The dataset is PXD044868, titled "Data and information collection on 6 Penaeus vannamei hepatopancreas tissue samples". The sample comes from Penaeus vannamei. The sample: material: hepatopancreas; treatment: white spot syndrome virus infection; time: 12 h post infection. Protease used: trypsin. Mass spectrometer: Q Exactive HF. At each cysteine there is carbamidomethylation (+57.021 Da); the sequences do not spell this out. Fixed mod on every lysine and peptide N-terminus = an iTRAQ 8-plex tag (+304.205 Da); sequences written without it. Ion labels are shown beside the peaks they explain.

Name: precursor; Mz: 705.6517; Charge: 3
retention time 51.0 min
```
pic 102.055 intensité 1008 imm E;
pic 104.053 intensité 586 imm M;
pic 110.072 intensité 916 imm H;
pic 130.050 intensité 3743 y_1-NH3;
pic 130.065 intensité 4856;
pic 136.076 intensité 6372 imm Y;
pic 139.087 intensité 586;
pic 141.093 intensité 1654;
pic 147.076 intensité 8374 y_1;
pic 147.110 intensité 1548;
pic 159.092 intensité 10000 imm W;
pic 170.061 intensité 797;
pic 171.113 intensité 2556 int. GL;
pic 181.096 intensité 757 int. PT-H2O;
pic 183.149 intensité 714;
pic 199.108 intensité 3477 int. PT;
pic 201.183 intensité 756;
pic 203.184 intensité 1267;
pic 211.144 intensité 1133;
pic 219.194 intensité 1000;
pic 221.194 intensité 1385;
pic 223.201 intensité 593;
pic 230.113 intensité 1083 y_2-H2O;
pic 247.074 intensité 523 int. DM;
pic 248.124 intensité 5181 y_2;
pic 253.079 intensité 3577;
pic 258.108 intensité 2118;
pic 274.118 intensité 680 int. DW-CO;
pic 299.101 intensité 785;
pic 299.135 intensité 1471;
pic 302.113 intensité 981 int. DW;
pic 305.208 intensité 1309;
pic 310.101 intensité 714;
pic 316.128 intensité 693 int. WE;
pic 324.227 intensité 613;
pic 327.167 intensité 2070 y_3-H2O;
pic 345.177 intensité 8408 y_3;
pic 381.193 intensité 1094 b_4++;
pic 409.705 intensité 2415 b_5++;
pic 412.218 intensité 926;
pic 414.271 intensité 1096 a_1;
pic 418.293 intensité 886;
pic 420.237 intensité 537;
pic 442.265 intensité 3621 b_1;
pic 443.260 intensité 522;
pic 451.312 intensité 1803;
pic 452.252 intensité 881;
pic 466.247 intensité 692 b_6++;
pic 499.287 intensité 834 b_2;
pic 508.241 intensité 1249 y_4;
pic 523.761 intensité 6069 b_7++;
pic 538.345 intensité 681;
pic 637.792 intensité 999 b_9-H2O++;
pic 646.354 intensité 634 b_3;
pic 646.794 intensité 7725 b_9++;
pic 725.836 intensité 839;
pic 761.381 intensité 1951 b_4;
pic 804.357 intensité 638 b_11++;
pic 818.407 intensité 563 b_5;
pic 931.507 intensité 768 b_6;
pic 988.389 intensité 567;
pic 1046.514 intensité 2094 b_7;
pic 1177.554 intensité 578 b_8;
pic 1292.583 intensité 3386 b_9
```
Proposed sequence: HGFDGLDMDWEYPTQ
Probability: 0.99
Modified residues: only the fixed ones
Molecular formula: C88[13C]7H131N22[15N]O30S
Monoisotopic mass: 2113.9358 Da
Mass error: -1.2 ppm
Share of listed intensity explained: 73%
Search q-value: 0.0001
Precursor neutral mass: 2113.933 Da
Peptide ends: one end was not made by the enzyme
Residues whose order the peaks leave open: W10-E11